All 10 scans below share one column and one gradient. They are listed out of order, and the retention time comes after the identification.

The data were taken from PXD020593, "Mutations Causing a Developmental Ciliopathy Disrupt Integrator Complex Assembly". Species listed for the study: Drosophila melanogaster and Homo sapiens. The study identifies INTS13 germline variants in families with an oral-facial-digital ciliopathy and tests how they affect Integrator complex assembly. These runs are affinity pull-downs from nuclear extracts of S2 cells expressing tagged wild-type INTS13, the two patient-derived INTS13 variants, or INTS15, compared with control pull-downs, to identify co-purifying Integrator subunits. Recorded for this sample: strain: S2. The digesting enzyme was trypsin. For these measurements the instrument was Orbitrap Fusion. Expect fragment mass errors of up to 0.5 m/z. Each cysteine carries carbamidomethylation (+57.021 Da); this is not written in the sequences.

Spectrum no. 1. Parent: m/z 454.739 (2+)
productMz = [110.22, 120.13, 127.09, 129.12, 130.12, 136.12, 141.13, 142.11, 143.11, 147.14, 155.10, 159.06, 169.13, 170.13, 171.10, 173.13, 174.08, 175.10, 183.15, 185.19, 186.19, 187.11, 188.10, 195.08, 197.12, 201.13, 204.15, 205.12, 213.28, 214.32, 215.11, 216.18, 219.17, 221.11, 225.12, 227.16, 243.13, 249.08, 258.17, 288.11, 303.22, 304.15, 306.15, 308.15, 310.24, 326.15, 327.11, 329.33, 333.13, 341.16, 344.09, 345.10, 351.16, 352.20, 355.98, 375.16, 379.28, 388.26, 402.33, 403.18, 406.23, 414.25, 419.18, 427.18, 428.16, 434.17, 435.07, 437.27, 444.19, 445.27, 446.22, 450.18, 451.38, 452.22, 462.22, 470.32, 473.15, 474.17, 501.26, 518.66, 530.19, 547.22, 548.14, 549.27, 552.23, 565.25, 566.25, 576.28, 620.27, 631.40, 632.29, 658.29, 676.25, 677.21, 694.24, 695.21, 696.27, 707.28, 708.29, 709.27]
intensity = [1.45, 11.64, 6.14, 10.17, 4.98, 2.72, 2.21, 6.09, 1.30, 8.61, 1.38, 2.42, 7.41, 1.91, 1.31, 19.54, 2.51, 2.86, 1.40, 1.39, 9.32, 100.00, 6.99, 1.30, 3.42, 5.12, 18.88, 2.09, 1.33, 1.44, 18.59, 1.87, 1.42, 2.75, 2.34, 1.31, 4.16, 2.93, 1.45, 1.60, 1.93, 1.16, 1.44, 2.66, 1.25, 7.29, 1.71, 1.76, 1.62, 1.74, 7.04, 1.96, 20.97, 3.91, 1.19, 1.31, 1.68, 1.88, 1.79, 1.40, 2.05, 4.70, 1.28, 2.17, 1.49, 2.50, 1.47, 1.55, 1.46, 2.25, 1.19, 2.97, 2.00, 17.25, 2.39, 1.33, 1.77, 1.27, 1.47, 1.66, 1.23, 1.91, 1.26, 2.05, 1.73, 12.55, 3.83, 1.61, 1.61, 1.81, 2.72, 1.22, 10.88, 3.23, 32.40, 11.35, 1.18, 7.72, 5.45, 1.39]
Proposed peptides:
  DVELTFGK (confidence 0.99)
Fragment annotation: 120.13 is immonium F | 129.12 is y1-18 | 147.14 is y1 | 187.11 is a2 | 197.12 is b2-18 | 204.15 is y2 | 215.11 is b2 | 326.15 is b3-18 | 344.09 is b3 | 351.16 is y3 | 352.20 is y3 13C | 434.17 is y4-18 | 452.22 is y4 | 565.25 is y5 | 566.25 is y5 13C | 676.25 is y6-18 | 677.21 is y6-18 13C | 694.24 is y6 | 695.21 is y6 13C
RT: 21.7 min

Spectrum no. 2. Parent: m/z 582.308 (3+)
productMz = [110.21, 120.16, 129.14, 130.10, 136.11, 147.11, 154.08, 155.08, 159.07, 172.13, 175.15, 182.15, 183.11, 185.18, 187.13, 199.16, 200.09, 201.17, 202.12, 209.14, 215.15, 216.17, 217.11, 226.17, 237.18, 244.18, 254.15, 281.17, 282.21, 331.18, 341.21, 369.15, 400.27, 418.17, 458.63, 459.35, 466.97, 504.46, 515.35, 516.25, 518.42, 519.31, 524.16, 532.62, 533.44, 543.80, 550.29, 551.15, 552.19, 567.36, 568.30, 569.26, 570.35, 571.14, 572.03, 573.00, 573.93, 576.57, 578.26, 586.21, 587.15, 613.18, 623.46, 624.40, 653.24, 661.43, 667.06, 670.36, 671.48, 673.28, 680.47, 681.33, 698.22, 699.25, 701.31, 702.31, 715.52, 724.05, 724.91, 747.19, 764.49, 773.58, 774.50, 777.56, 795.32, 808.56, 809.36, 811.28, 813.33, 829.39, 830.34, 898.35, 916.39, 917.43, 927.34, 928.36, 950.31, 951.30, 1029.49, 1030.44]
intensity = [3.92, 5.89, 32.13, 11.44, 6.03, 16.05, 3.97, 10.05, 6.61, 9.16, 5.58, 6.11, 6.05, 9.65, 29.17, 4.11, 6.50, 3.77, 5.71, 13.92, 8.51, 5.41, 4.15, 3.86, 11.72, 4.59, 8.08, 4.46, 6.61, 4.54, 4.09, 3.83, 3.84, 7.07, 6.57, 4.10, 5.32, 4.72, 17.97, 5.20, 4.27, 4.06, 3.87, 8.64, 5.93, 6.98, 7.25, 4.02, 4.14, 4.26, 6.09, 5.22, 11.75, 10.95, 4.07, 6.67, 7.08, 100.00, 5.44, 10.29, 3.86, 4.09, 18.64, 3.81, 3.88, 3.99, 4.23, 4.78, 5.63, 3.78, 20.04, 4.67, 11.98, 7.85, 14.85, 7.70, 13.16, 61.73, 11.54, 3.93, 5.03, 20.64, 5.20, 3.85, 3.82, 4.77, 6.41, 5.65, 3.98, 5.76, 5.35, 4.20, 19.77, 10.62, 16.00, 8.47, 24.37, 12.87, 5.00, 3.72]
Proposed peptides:
  QAVSNSEISKDAPTGLK (confidence 0.99)
Fragment annotation: 129.14 is y1-18 | 147.11 is y1 | 172.13 is a2 | 200.09 is b2 | 418.17 is y4 | 515.35 is y5 or y10^2 | 576.57 is prec-18^3 | 586.21 is y6 | 623.46 is y12^2 | 680.47 is y13^2 | 698.22 is b7-18 | 701.31 is y7 | 702.31 is y7 13C | 724.05 is y14^2 | 773.58 is y15^2 | 916.39 is b9 or y9 | 1029.49 is y10 | 1030.44 is y10 13C
RT: 14.8 min

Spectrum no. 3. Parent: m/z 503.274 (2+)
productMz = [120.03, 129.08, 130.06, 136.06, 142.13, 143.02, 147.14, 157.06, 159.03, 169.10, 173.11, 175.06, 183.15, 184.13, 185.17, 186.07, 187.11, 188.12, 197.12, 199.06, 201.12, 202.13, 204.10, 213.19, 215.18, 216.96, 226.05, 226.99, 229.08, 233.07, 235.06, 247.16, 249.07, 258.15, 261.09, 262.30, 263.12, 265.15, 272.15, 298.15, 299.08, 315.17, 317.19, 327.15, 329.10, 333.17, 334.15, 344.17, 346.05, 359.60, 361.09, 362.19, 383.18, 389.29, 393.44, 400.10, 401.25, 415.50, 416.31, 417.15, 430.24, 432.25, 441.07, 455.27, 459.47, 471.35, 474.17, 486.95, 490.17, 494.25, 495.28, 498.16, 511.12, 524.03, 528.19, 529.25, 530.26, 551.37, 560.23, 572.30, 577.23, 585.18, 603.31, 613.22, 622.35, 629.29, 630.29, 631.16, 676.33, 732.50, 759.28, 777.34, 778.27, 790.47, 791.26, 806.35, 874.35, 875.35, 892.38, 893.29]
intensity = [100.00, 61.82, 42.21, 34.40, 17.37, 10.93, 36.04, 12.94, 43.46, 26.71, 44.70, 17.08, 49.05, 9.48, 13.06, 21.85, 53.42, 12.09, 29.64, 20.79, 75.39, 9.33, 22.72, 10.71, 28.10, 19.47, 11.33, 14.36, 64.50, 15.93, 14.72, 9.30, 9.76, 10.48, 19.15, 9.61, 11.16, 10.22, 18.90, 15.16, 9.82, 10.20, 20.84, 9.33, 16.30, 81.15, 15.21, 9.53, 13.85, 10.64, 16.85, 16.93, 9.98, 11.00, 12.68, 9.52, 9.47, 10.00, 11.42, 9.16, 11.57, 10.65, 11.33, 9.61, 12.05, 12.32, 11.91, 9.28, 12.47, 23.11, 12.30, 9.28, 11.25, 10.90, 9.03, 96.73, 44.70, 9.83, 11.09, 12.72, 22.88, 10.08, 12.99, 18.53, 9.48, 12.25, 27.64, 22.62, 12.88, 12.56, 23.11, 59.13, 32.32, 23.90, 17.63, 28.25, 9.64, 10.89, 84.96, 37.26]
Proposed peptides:
  IDFTPVWK (confidence 0.99)
Fragment annotation: 120.03 is immonium F | 129.08 is y1-18 | 147.14 is y1 | 159.03 is immonium W | 201.12 is a2 | 229.08 is b2 | 315.17 is y2-18 | 333.17 is y2 | 432.25 is y3 | 494.25 is prec-18^2 | 529.25 is y4 | 530.26 is y4 13C | 630.29 is y5 | 777.34 is y6 | 778.27 is y6 13C | 874.35 is y7-18 | 875.35 is y7-17 | 892.38 is y7 | 893.29 is y7 13C
RT: 26.2 min

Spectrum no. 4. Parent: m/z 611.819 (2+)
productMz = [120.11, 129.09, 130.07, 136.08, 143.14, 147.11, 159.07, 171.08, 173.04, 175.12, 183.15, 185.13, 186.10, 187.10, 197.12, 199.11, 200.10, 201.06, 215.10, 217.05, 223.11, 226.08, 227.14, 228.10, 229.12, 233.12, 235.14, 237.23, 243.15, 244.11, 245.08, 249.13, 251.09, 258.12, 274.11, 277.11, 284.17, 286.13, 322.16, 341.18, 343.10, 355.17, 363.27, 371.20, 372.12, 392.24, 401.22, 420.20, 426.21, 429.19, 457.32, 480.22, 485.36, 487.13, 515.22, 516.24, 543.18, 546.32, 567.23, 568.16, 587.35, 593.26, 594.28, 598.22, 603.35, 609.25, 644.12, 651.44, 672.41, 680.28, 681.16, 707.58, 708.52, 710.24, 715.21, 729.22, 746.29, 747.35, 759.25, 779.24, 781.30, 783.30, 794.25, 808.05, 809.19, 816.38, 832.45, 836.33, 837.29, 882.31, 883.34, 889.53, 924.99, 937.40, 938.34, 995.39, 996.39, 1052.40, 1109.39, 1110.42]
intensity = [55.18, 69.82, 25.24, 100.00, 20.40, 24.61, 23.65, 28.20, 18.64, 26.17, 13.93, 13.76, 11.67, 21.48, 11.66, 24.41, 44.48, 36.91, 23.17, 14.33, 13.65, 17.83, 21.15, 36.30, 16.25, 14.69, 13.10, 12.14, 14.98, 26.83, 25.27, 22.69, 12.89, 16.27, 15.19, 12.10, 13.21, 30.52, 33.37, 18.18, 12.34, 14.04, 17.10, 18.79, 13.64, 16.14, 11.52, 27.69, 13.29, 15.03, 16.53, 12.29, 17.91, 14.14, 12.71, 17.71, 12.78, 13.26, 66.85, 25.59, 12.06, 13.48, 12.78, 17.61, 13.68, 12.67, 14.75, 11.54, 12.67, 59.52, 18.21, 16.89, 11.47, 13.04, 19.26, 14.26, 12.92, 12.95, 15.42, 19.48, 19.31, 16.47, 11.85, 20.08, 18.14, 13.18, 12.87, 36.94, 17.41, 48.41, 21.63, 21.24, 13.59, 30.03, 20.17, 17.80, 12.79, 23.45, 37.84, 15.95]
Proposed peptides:
  LGDTGVIFGSEK (confidence 0.99)
Fragment annotation: 120.11 is immonium F | 129.09 is y1-18 | 143.14 is a2 | 147.11 is y1 | 171.08 is b2 | 258.12 is a3 or y2-18 | 286.13 is b3 | 363.27 is y3 | 420.20 is y4 | 426.21 is b5-18 | 543.18 is b6 | 567.23 is y5 | 568.16 is y5 13C | 680.28 is y6 | 681.16 is y6 13C | 836.33 is y8 | 837.29 is y8 13C | 937.40 is y9 | 938.34 is y9 13C | 1052.40 is y10 | 1109.39 is y11 | 1110.42 is y11 13C
RT: 21.3 min

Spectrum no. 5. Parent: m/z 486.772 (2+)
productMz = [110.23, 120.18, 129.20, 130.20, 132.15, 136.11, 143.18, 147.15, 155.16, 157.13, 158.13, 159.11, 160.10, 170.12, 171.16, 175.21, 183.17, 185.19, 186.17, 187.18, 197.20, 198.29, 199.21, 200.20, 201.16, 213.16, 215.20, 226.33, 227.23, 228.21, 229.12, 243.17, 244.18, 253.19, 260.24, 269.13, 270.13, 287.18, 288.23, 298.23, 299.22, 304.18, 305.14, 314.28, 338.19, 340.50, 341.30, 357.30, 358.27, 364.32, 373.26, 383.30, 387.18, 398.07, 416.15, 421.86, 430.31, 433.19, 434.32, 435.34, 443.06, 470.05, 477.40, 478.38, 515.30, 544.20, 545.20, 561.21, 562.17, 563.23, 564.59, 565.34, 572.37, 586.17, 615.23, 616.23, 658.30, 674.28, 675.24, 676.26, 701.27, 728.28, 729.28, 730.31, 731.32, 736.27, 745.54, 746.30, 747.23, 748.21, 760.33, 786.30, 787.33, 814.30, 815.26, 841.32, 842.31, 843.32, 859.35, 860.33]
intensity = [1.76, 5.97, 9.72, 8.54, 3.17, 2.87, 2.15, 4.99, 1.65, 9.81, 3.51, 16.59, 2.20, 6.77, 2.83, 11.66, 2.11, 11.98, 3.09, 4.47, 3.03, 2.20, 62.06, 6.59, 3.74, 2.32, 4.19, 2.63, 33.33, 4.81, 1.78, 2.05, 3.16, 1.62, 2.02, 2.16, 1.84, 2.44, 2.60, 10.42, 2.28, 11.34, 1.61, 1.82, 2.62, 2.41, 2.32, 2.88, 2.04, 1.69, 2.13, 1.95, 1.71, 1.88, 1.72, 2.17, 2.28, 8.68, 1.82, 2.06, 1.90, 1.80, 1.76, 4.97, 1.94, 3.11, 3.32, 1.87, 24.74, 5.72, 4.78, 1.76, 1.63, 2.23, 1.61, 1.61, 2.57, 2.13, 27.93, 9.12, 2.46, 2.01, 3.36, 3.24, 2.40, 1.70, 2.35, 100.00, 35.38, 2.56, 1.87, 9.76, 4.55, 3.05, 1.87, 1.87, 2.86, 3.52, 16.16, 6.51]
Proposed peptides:
  LLAIEEER (confidence 0.99)
Fragment annotation: 157.13 is y1-18 | 175.21 is y1 | 199.21 is a2 | 227.23 is b2 | 298.23 is b3 | 304.18 is y2 | 433.19 is y3 | 434.32 is y3 13C | 544.20 is y4-18 | 545.20 is y4-17 | 562.17 is y4 | 563.23 is y4 13C | 658.30 is y5-17 | 675.24 is y5 | 676.26 is y5 13C | 728.28 is y6-18 | 746.30 is y6 | 747.23 is y6 13C | 859.35 is y7 | 860.33 is y7 13C
RT: 17.5 min

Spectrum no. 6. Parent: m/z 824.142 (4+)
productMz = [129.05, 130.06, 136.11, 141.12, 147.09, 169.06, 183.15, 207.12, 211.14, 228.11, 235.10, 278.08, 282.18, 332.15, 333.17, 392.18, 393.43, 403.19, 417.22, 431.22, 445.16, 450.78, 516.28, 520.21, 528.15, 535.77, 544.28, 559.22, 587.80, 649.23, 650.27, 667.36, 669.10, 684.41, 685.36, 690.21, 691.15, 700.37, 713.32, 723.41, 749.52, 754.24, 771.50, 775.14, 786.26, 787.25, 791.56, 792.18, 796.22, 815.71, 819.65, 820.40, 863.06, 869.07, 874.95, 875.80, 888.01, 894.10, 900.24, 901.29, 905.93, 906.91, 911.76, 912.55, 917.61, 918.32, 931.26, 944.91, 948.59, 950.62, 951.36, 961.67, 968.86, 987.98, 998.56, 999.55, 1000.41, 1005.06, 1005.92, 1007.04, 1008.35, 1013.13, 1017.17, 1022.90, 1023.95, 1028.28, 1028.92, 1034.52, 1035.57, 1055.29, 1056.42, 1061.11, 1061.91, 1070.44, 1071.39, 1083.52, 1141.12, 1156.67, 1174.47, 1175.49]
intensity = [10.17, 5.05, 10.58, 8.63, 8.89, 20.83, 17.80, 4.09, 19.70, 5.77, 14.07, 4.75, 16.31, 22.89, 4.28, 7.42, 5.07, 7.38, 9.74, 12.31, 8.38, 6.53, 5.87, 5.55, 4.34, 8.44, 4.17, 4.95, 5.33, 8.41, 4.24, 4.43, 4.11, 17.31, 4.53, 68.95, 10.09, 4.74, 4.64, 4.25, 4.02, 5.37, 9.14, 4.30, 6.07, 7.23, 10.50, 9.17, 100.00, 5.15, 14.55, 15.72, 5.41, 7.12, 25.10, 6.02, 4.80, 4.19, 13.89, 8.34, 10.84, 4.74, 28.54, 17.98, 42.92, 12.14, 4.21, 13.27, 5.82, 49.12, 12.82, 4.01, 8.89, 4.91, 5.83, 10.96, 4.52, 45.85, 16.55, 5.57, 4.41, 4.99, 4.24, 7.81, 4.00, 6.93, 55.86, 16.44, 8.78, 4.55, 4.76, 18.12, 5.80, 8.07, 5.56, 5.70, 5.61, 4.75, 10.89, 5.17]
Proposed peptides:
  LPAYVQFYEDHREFVNSQGLNHEQNMK (confidence 0.99)
Fragment annotation: 129.05 is y1-18 | 136.11 is immonium Y | 147.09 is y1 | 183.15 is a2 | 211.14 is b2 | 278.08 is y2 | 282.18 is b3 | 392.18 is y3 | 417.22 is a4 | 445.16 is b4 | 520.21 is y4 | 535.77 is y9^2 | 544.28 is b5 | 649.23 is y5 | 650.27 is y5 13C | 690.21 is y17^3 | 771.50 is y19^3 | 786.26 is y6 | 874.95 is y21^3 | 888.01 is y15^2 | 900.24 is y7 | 901.29 is y7 13C | 917.61 is y22^3 | 950.62 is y23^3 | 1005.06 is b16^2 or y24^3 | 1028.92 is y25^3 | 1034.52 is y17^2 | 1061.11 is y26^3 | 1070.44 is y9 | 1071.39 is y9 13C | 1141.12 is b19^2 | 1156.67 is y19^2
RT: 22.7 min

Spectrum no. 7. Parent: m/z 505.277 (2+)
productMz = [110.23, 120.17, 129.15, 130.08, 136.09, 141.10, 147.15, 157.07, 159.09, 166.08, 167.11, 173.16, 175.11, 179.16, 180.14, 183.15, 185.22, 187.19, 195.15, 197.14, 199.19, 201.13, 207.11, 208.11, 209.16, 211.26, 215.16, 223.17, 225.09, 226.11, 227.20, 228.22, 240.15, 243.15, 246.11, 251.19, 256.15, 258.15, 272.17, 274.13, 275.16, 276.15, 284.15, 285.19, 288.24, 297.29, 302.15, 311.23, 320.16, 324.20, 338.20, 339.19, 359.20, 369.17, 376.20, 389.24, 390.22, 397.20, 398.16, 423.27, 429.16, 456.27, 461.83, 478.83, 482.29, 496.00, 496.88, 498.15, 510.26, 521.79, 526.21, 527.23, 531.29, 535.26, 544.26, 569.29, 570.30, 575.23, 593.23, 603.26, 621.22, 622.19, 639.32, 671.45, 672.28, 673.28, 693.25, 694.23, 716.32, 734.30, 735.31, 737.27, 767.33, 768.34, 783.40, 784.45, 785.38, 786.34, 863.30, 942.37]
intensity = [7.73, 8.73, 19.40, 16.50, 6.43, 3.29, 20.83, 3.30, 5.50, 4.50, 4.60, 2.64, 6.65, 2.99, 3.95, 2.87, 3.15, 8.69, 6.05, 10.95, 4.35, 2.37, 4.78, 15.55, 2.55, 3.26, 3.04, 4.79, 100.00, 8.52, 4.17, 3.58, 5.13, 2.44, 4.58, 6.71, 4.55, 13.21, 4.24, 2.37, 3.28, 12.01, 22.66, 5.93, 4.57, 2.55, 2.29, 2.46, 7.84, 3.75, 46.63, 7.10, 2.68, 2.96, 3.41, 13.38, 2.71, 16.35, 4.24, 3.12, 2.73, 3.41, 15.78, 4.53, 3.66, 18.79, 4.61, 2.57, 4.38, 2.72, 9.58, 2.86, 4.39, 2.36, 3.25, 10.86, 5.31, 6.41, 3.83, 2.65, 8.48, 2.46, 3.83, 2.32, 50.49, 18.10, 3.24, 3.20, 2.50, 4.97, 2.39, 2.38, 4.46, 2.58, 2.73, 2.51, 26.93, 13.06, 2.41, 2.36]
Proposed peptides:
  SHLPWIEK (confidence 0.99)
Fragment annotation: 129.15 is y1-18 | 147.15 is y1 | 159.09 is immonium W | 197.14 is a2 | 207.11 is b2-18 | 208.11 is b2-17 | 225.09 is b2 | 258.15 is y2-18 | 276.15 is y2 | 320.16 is b3-18 | 338.20 is b3 | 389.24 is y3 | 390.22 is y3 13C | 461.83 is y7^2 | 575.23 is y4 | 603.26 is b5-18 | 621.22 is b5 | 622.19 is b5 13C | 672.28 is y5 | 673.28 is y5 13C | 734.30 is b6 | 735.31 is b6 13C | 785.38 is y6 | 786.34 is y6 13C
RT: 17.3 min

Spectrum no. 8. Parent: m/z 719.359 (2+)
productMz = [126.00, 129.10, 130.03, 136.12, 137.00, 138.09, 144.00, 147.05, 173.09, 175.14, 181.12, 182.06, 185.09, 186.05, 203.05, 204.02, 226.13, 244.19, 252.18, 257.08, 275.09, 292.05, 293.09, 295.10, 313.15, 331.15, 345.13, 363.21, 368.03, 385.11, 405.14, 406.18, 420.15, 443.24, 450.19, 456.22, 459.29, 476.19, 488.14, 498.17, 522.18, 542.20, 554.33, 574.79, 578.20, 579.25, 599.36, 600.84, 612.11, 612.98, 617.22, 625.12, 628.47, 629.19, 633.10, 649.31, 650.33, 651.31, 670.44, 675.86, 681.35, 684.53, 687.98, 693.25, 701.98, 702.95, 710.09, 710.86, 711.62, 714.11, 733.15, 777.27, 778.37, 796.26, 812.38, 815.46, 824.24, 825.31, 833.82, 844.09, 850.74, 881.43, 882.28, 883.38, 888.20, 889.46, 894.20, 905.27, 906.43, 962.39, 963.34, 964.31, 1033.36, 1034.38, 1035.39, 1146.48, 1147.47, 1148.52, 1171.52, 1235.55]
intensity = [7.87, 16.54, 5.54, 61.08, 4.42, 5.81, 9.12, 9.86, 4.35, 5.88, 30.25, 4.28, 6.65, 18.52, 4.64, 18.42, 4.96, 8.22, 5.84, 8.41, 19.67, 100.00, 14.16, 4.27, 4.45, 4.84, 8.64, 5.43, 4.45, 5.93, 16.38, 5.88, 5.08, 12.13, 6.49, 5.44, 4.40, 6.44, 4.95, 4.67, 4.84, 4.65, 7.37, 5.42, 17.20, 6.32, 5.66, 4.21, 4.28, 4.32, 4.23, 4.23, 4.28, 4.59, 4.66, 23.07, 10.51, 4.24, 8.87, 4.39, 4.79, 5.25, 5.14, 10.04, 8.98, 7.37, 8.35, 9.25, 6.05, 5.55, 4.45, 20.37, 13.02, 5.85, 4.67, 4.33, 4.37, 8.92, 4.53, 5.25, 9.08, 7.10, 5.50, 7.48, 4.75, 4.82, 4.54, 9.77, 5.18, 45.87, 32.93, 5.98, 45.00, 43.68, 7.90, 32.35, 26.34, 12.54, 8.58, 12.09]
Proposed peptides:
  YQIAGQQAGASTSR (confidence 0.99)
Fragment annotation: 175.14 is y1 | 275.09 is b2-17 | 292.05 is b2 | 345.13 is y3-18 | 363.21 is y3 | 405.14 is b3 | 406.18 is b3 13C | 450.19 is y4 | 476.19 is b4 | 578.20 is y6 | 579.25 is y6 13C | 649.31 is y7 | 650.33 is y7 13C | 710.09 is prec-18^2 | 777.27 is y8 | 778.37 is y8 13C | 905.27 is y9 | 906.43 is y9 13C | 962.39 is y10 | 963.34 is y10 13C | 1033.36 is y11 | 1146.48 is y12 | 1147.47 is y12 13C | 1235.55 is a13
RT: 12.9 min

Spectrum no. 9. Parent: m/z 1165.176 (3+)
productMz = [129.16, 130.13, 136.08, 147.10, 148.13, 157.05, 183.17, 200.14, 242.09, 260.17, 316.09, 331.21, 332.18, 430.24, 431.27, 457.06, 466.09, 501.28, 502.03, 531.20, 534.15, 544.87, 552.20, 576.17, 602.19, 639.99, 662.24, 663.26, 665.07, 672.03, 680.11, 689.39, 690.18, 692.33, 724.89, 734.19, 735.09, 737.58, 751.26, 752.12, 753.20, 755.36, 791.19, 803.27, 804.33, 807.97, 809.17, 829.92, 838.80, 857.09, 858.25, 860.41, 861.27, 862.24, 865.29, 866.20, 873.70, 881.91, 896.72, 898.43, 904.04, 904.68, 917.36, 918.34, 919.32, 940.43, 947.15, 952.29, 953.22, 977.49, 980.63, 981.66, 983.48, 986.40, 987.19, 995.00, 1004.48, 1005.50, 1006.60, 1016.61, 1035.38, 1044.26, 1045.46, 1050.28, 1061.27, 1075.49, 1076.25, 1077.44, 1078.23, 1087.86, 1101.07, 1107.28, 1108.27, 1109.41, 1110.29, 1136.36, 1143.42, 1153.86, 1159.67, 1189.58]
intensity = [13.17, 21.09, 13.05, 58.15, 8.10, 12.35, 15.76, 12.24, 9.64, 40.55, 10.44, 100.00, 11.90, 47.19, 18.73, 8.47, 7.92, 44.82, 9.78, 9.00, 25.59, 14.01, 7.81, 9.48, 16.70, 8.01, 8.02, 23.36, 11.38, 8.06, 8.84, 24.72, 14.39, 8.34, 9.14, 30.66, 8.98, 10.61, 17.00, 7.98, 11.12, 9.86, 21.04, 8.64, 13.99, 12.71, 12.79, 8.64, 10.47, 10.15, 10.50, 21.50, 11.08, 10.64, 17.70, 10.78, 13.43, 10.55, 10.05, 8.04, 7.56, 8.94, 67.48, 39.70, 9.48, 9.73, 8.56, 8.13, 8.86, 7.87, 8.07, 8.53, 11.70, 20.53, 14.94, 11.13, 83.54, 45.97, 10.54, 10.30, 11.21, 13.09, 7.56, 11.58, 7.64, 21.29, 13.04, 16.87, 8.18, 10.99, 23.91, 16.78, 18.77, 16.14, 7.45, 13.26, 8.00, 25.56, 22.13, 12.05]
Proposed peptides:
  QVGEHEAGGSGDGGGTNSGGNYNDSNASGGNSTAVAIK (confidence 0.99)
Fragment annotation: 136.08 is immonium Y | 147.10 is y1 | 242.09 is y2-18 | 260.17 is y2 | 331.21 is y3 | 430.24 is y4 | 431.27 is y4 13C | 501.28 is y5 | 534.15 is b5-17 | 602.19 is y6 | 662.24 is b6-18 | 663.26 is b6-17 | 689.39 is y7 | 734.19 is b7-17 | 735.09 is b7-17 13C | 751.26 is b7 | 752.12 is b7 13C | 803.27 is y8 | 860.41 is y9 | 861.27 is y9 13C | 865.29 is b9 | 866.20 is b9 13C | 917.36 is y10 | 918.34 is y10 13C | 952.29 is b10 | 995.00 is b22^2 | 1004.48 is y11 | 1005.50 is y11 13C | 1075.49 is y12 | 1189.58 is y13
RT: 14.1 min

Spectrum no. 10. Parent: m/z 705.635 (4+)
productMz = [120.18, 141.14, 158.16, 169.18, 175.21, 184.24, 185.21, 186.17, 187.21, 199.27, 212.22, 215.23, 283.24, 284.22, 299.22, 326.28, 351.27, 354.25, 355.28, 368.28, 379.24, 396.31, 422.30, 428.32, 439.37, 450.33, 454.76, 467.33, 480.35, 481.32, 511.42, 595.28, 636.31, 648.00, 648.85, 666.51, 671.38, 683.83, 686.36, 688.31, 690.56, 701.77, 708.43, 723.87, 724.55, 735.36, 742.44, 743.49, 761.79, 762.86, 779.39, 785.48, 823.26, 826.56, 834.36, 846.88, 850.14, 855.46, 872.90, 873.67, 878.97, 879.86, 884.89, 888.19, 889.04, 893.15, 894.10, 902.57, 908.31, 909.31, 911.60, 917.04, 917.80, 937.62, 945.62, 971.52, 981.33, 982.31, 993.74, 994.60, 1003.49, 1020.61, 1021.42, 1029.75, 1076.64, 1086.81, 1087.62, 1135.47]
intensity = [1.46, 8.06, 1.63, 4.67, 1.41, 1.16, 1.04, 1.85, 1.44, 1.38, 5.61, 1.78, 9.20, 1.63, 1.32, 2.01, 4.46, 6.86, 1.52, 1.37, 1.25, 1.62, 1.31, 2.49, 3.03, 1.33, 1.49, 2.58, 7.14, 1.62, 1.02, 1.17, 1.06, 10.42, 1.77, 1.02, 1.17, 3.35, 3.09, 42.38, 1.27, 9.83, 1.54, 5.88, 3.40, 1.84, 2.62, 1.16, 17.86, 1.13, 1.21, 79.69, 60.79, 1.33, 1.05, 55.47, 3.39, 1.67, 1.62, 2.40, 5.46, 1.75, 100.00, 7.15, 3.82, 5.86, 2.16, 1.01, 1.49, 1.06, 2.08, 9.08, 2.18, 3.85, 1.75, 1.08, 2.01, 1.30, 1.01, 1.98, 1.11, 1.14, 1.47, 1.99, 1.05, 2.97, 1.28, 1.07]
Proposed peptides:
  APNAIALLDRPVVTRPEAQVIDMSSR (confidence 0.99)
Fragment annotation: 141.14 is a2 | 169.18 is b2 | 283.24 is b3 | 354.25 is b4 | 355.28 is b4 13C | 439.37 is a5 | 467.33 is b5 | 480.35 is y4 | 481.32 is y4 13C | 648.00 is y17^3 | 723.87 is y19^3 | 761.79 is y20^3 | 785.48 is y21^3 or b15-18^2 | 823.26 is y22^3 | 846.88 is y23^3 | 884.89 is y24^3 | 893.15 is y16^2 | 917.04 is y25^3
RT: 26.4 min